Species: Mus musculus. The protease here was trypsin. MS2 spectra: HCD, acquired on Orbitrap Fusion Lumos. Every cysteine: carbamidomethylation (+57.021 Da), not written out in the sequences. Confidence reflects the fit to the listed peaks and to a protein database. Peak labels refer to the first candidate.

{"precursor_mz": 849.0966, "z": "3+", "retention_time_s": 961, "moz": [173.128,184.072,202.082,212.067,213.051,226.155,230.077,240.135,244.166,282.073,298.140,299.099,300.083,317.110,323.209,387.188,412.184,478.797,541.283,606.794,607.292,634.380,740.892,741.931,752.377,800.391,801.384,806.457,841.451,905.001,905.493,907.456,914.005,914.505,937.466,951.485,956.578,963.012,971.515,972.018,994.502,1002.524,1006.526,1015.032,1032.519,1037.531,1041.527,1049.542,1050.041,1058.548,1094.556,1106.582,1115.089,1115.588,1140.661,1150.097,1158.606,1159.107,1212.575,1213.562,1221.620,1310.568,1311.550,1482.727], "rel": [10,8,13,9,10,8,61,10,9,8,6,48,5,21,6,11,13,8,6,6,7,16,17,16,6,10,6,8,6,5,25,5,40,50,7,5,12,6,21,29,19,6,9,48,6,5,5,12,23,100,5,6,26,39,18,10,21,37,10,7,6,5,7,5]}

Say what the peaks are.
244.166: y(2) +PK
634.380: y(5) +PHR
956.578: y(8) +PPK
478.797: y(8)^2+
1140.661: y(10) +PS
741.931: y(13)^2+ +SVR
806.457: y(14)^2+ +E
914.005: y(16)^2+ +QS
971.515: y(17)^2+ +D
1015.032: y(18)^2+ +S
1058.548: y(19)^2+ +S
1115.089: y(20)^2+ +L
1158.606: y(21)^2+ +S
230.077: b(2) +ND
317.110: b(3) +S
226.155: y(2)-H2O
905.001: y(16)-H2O^2+
905.493: y(16)-NH3^2+
963.012: y(17)-NH3^2+
1006.526: y(18)-NH3^2+
1049.542: y(19)-H2O^2+
1050.041: y(19)-NH3^2+
1106.582: y(20)-NH3^2+
1150.097: y(21)-NH3^2+
212.067: b(2)-H2O
213.051: b(2)-NH3
299.099: b(3)-H2O
300.083: b(3)-NH3
412.184: b(4)-H2O
202.082: a(2)
323.209: internal-PPK
914.505: y(16)^2+ iso1
972.018: y(17)^2+ iso1
1115.588: y(20)^2+ iso1
1159.107: y(21)^2+ iso1

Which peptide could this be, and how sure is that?
NDSLSSDQSESVRPSPPKPHRPK - 0.99

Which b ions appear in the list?
b2 and b3.

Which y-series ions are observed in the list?
y2, y5, y8, y10, y13, y14, y16, y17, y18, y19, y20 and y21.

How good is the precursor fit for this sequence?
The calculated m/z is 849.0966, so the error is 0.0 ppm.